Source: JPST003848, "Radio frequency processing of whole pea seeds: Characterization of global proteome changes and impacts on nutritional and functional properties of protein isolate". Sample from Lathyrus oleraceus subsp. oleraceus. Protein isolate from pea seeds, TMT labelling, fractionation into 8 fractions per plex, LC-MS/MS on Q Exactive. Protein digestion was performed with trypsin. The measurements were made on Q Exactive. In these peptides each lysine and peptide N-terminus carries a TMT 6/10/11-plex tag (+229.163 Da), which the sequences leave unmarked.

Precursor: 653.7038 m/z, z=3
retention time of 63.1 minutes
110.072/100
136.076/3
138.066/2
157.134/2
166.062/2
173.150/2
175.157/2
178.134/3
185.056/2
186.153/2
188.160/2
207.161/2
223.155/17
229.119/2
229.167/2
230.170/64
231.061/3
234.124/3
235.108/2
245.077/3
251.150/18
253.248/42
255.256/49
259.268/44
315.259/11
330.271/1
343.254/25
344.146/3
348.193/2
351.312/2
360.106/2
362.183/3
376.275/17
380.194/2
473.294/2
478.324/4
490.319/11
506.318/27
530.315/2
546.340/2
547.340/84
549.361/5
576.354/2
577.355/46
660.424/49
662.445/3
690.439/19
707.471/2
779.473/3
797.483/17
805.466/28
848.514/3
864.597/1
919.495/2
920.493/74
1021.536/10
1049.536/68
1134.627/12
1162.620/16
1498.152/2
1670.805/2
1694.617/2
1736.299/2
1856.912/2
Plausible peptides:
1. LYALDDELHLGNK, 0.99
Modifications: only the fixed ones; Elemental formula: C83[13C]8H145N19[15N]2O26; Theoretical neutral mass: 1958.0879 Da; Share of listed intensity explained: 80%; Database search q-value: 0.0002
Ion assignments:
imm(H)	110.07
imm(Y)	136.08
int. LH-CO	223.16
int. LD	229.12
cleaved tag	230.17
int. DD	231.06
int. YA	235.11
int. DE	245.08
int. LH	251.15
a_1+	315.26
b_1+	343.25
int. LDD	344.15
int. YAL	348.19
int. DDE	360.11
int. ELH-H2O	362.18
y_1+	376.28
int. ELH	380.19
y_2-NH3+	473.29
a_2+	478.32
y_2+	490.32
b_2+	506.32
y_3-NH3+	530.32
y_3+	547.34
a_3+	549.36
b_3+	577.36
y_4+	660.42
a_4+	662.45
b_4+	690.44
y_5+	797.48
b_5+	805.47
b_6+	920.49
a_7+	1021.54
b_7+	1049.54
a_8+	1134.63
b_8+	1162.62